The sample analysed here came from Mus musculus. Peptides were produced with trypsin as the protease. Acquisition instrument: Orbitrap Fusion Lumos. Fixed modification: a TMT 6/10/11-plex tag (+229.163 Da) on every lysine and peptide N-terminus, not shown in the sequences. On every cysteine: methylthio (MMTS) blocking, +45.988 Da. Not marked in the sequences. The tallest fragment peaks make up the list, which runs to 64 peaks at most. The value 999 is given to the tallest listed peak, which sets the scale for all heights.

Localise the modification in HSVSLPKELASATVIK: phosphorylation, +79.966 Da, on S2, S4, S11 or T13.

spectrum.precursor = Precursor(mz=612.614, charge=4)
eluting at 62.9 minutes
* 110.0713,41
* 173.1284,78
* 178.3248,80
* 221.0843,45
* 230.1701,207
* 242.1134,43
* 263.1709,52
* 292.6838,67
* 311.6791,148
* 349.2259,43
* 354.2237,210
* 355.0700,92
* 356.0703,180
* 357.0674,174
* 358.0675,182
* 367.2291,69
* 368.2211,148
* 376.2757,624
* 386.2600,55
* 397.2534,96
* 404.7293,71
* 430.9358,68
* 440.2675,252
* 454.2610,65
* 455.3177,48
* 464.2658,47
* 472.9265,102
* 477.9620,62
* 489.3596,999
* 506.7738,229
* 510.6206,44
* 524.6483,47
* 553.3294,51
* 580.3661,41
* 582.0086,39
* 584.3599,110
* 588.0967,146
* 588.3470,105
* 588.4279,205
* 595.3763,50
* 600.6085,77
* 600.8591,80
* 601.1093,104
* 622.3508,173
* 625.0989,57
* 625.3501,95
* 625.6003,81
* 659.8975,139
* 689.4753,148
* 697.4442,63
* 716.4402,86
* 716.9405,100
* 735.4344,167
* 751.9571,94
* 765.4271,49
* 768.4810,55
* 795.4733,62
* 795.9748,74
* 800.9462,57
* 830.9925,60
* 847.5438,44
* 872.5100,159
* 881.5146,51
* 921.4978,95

site: S4 | peptide: HSVS[Phospho]LPKELASATVIK. The observation of b2+ at 454.2610 and b3+ at 553.3294 is consistent with S4 and inconsistent with S2. The modification must be on S4, not on S11, to fit b8+++ at 472.9265, b9++ at 765.4271 and b10++ at 800.9462. Fits S4, not T13: b8+++ at 472.9265, y4+ at 689.4753 and b10++ at 800.9462.

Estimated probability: 99%
Matched peaks: 110.0713 is immonium H, 230.1701 is whole tag, 311.6791 is b4-H3PO4++, 367.2291 is b1+, 368.2211 is b5-H3PO4++, 376.2757 is y1+, 454.2610 is b2+, 455.3177 is int(PK), 472.9265 is b8+++, 489.3596 is y2+, 510.6206 is b9+++, 553.3294 is b3+, 584.3599 is int(PKE), 588.4279 is y3+, 595.3763 is b7-H3PO4++, 622.3508 is b4-H3PO4+, 659.8975 is b8-H3PO4++, 689.4753 is y4+, 697.4442 is int(LPKE), 716.4402 is b9-H3PO4++, 716.9405 is b9-H3PO4++ isotope, 735.4344 is b5-H3PO4+, 751.9571 is b10-H3PO4++, 765.4271 is b9++, 768.4810 is int(PKELA), 795.4733 is b11-H3PO4++, 795.9748 is b11-H3PO4++ isotope, 800.9462 is b10++, 830.9925 is b12-H3PO4++, 847.5438 is y6+, 881.5146 is b13-H3PO4++, 921.4978 is b13-H2O++